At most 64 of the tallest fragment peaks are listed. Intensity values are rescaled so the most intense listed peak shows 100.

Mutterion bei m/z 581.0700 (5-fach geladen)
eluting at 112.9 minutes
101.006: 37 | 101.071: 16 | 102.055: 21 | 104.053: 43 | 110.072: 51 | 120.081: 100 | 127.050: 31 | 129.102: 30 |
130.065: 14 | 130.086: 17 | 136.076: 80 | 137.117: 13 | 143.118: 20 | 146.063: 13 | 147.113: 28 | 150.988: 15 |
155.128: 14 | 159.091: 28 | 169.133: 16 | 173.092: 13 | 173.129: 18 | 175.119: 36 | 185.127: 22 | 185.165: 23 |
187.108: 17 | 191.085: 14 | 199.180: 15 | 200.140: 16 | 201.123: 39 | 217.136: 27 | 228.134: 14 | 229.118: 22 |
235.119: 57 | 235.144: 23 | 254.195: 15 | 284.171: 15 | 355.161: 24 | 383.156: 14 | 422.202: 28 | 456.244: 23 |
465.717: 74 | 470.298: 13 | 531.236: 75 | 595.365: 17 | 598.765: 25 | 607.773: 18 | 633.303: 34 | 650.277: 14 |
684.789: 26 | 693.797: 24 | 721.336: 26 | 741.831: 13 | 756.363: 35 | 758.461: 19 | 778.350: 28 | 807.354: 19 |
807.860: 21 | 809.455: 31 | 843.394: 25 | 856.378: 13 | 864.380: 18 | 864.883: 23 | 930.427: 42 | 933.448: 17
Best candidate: GDPHYSFNHPFSINNLMSSSEQQHK (prob. 90%)
Modified residues: none; Error: +6.9 ppm; Share of listed intensity explained: 57%; Backbone bonds with an ion: 10 of 24
Fragment matches:
147.113 → y1
284.171 → y2
756.363 → y6
843.394 → y7
422.202 → y7^2
930.427 → y8
465.717 → y8^2
531.236 → y9^2
650.277 → b11^2
693.797 → b12^2
807.354 → b14^2
864.380 → b15^2
129.102 → y1-H2O
130.086 → y1-NH3
684.789 → b12-H2O^2
741.831 → b13-NH3^2
173.129 → int. SI-CO
200.140 → int. IN-CO
201.123 → int. SI
228.134 → int. IN
235.119 → int. PH
101.071 → Q immonium
102.055 → E immonium
104.053 → M immonium
110.072 → H immonium
120.081 → F immonium
136.076 → Y immonium
807.860 → b14^2+i
864.883 → b15^2+i

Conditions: The sample is from Homo sapiens. Recorded for this sample: material: prostate tissue, FFPE radical prostatectomy; method: Super-SILAC spike-in standard, Q Exactive; extract: whole cell protein extract, FASP digest, SAX fractionation. enzyme=trypsin. Tandem mass spectra were obtained by HCD.